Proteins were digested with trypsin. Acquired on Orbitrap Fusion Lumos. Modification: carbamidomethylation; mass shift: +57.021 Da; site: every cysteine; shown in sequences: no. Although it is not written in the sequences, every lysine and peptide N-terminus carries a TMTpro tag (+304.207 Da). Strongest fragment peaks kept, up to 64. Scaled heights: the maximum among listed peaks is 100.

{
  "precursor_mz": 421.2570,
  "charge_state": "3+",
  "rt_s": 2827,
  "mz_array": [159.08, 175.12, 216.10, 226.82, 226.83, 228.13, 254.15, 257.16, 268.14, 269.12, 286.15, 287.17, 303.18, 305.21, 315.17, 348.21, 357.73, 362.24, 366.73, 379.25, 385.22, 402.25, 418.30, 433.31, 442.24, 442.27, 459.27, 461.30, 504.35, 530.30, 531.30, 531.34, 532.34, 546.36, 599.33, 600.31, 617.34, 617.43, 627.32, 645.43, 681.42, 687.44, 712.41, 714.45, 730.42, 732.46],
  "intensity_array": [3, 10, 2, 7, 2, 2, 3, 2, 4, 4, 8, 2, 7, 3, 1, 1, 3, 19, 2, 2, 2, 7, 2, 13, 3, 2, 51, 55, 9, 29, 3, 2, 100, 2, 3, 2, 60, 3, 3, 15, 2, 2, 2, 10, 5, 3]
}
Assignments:
m/z 175.12: y1 +R
m/z 303.18: y2 +Q
m/z 402.25: y3 +V
m/z 459.27: y4 +G
m/z 530.30: y5 +A
m/z 617.34: y6 +S
m/z 730.42: y7 +L
m/z 362.24: b1 +G
m/z 461.30: b2 +V
m/z 532.34: b3 +A
m/z 645.43: b4 +L
m/z 732.46: b5 +S
m/z 286.15: y2-NH3
m/z 385.22: y3-NH3
m/z 442.24: y4-NH3
m/z 599.33: y6-H2O
m/z 600.31: y6-NH3
m/z 712.41: y7-H2O
m/z 714.45: b5-H2O
m/z 433.31: a2
m/z 504.35: a3
m/z 617.43: a4
m/z 159.08: int. SA
m/z 216.10: int. SAG
m/z 228.13: int. VQ
m/z 315.17: int. SAGV
m/z 305.21: intact tag
Candidate sequences:
#1 GVALSAGVQR, confident
Molecular formula: C48[13C]7H97N15[15N]2O16; Monoisotopic mass: 1260.7475 Da; Intensity explained: 89%; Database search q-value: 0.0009